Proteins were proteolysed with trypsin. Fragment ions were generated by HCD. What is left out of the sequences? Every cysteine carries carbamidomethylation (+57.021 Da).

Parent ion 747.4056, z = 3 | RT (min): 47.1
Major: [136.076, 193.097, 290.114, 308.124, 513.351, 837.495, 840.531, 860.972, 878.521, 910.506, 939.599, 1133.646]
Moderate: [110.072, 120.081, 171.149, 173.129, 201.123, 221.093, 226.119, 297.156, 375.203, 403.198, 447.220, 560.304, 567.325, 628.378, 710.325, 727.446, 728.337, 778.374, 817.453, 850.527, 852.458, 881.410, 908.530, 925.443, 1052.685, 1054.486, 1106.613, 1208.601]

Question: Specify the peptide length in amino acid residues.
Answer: Number of residues: 21.

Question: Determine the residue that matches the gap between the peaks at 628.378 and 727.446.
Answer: It works out to 99.068, which fits valine (V) (residue mass 99.068).

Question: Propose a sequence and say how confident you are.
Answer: GYSLVSGGTDNHLVLVDLRPK
Conf.: 99%

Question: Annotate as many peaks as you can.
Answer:
513.35 → y4
628.38 → y5
727.45 → y6
840.53 → y7
939.60 → y8
1052.69 → y9
817.45 → y15^2
860.97 → y16^2
910.51 → y17^2
221.09 → b2
308.12 → b3
852.46 → y16-NH3^2
290.11 → b3-H2O
403.20 → b4-H2O
193.10 → a2
173.13 → internal SL-CO
201.12 → internal SL
110.07 → immonium H
136.08 → immonium Y

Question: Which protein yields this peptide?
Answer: Serine hydroxymethyltransferase, mitochondrial (SHMT2, P34897, Homo sapiens), residues 369 to 389.

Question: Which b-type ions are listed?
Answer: b2 and b3.

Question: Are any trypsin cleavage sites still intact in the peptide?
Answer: The peptide contains none.

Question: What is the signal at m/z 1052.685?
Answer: At m/z 1052.685 the ion is y9, which denotes the last 9 residues (LVLVDLRPK), charge 1+.